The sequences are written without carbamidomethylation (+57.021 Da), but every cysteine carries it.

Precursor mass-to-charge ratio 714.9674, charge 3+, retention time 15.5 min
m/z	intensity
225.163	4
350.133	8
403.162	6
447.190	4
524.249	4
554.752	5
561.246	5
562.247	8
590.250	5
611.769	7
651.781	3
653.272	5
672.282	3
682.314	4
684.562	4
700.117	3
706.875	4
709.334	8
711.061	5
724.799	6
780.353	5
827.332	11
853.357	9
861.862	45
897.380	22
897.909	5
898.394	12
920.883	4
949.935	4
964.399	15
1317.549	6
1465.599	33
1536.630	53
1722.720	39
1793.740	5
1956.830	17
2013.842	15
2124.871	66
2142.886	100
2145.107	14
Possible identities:
1. EGYAWAEDKEHCE[Methyl]EYGR (high, 85%)
Molecular formula: C92H127N25O33S; Monoisotopic mass: 2141.8749 Da; Mass error: +2.6 ppm; Bond coverage: 9 of 16; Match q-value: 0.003; Neutral mass: 2141.880 Da; Order not shown by the fragments: E7-E10, C12-E13, E14-R17
Peak assignments: b3 at 350.133; b4-H2O at 403.162; y4 at 524.249; b10++ at 590.250; y11-NH3++ at 724.799; y6 at 827.332; y13-NH3++ at 853.357; y13++ at 861.862; y14++ at 897.380; y7 at 964.399; y11 at 1465.599; y12 at 1536.630; y13 at 1722.720; y14 at 1793.740; y15 at 1956.830; y16 at 2013.842; precursor at 2142.886

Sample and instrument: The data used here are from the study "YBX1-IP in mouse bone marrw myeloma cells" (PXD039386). The sample material stems from Mus musculus. Sample conditions: material: bone marrow myeloma cells; treatment: immunoprecipitation with anti-YBX1 antibody; extract: YBX1 immunoprecipitate, in-gel trypsin digest. The digesting enzyme was trypsin. Instrument used: Q Exactive HF. Fragmentation used: CID.